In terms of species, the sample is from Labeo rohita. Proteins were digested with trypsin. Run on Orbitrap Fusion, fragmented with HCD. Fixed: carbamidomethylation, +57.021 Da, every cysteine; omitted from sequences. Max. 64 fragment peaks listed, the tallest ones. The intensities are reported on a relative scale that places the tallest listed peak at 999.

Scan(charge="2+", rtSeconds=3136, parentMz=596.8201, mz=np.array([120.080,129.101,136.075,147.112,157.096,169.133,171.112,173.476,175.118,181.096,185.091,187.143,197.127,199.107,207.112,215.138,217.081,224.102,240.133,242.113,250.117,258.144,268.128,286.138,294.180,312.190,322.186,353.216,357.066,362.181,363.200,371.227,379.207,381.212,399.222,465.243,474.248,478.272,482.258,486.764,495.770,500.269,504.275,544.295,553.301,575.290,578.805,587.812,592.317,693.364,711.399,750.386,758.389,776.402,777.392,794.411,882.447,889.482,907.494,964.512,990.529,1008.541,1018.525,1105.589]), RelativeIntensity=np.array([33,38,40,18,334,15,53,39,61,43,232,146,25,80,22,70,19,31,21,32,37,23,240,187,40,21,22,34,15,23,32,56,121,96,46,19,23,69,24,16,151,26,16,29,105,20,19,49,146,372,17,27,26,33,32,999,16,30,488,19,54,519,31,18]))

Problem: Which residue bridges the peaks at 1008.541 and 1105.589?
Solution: The gap comes to 97.048. The residue that fits is proline (P), residue mass 97.053.

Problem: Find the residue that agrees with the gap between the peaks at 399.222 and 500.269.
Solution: With a residue mass of 101.048, threonine (T) matches the gap of 101.047.

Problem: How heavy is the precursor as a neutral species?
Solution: 1191.626 Da, which is the difference m/z − 1.00728 multiplied by 2.

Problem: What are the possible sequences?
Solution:
* SPTLTTNVGFR	0.99

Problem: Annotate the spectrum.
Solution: imm(F) (120.080); a2 (157.096); internal PT-CO (171.112); y1 (175.118); internal PT-H2O (181.096); b2 (185.091); internal TL-CO (187.143); internal TL-H2O (197.127); internal PT (199.107); internal TL (215.138); a3 (258.144); b3-H2O (268.128); b3 (286.138); internal PTL-H2O (294.180); internal PTL (312.190); y2 (322.186); y3-NH3 (362.181); a4 (371.227); y3 (379.207); b4-H2O (381.212); b4 (399.222); y4 (478.272); b5-H2O (482.258); y9-H2O^2 (495.770); b5 (500.269); y10-H2O^2 (544.295); y10^2 (553.301); y5-NH3 (575.290); parent-H2O^2 (587.812); y5 (592.317); y6 (693.364); y7-H2O (776.402); y7-NH3 (777.392); y7 (794.411); y8-H2O (889.482); y8 (907.494); y9-H2O (990.529); y9 (1008.541); y10 (1105.589)

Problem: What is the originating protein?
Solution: Collagen alpha-6(VI) chain (H4Q32_017381, A0ABQ8LZM1), residues 1346 to 1356.